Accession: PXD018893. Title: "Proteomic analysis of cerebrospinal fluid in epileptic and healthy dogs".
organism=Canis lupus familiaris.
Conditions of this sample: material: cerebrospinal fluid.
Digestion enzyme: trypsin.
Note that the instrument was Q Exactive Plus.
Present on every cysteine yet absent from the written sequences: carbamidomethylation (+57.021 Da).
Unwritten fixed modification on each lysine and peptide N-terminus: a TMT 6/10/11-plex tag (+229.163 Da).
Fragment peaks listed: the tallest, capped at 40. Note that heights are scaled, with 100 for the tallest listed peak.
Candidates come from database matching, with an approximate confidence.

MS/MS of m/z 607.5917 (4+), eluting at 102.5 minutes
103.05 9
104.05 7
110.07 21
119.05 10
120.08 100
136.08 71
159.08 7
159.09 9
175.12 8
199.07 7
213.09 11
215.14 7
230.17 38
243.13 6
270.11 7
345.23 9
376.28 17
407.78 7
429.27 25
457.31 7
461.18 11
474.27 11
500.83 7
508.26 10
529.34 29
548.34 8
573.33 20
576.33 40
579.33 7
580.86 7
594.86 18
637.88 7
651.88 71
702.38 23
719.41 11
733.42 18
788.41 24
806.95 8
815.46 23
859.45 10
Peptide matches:
* KQVVSGMNYFLEVEIGR: confident, 99%
Mods: only the fixed ones | Molecular formula: C104[13C]8H181N25[15N]2O30S | Mass error: -0.8 ppm | Order not shown by the fragments: K1-V3, I15-G16
Assignments: 175.12 = y(1), 345.23 = y(3), 474.27 = y(4), 573.33 = y(5), 702.38 = y(6), 815.46 = y(7), 407.78 = b(3)(2+), 457.31 = b(4)(2+), 500.83 = b(5)(2+), 529.34 = b(6)(2+), 594.86 = b(7)(2+), 651.88 = b(8)(2+), 733.42 = b(9)(2+), 806.95 = b(10)(2+), 215.14 = internal LE-CO, 243.13 = internal LE, 104.05 = imm(M), 120.08 = imm(F), 136.08 = imm(Y), 230.17 = whole tag